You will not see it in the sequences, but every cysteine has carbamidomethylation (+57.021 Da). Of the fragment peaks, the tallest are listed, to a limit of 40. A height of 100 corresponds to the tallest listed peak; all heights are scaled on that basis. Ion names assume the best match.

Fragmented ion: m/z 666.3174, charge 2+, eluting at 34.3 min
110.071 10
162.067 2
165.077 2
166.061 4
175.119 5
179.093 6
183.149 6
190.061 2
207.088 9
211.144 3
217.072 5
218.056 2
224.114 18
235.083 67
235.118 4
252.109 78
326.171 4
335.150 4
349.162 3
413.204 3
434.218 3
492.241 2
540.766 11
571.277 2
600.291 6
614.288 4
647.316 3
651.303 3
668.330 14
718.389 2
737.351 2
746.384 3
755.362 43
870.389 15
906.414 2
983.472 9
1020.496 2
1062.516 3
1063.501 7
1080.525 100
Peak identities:
mz,ion
175.119,y1+ +R
335.150,y2+ +C
434.218,y3+ +V
571.277,y4+ +H
668.330,y5+ +P
755.362,y6+ +S
870.389,y7+ +D
983.472,y8+ +L
492.241,y8++
1080.525,y9+ +P
540.766,y9++
252.109,b2+ +NH
349.162,b3+ +P
651.303,y5-NH3+
737.351,y6-H2O+
1062.516,y9-H2O+
1063.501,y9-NH3+
600.291,y10-H2O++
235.083,b2-NH3+
224.114,a2+
183.149,internal PL-CO
211.144,internal PL
235.118,internal HP
326.171,internal PLD
413.204,internal PLDS
647.316,internal PLDSPH
110.071,imm(H)
Proposed peptides:
* NHPLDSPHVCR (almost certain)
Mods: only the fixed ones
Precursor mass error: +0.1 ppm
Intensity explained: 90%
Cleavages seen: 9 of 10
Protein: Laminin subunit alpha-5 (LAMA5, O15230)
Residues whose order the peaks leave open: N1-H2

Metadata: Origin (species): Homo sapiens. Recorded for this sample: clinical group: histologically normal; time: fetal; material: placenta; extract: basic reversed-phase peptide fractionation; method: basic reversed-phase fractionation, LTQ Orbitrap Elite; fraction: 21. Which fragmentation method? HCD.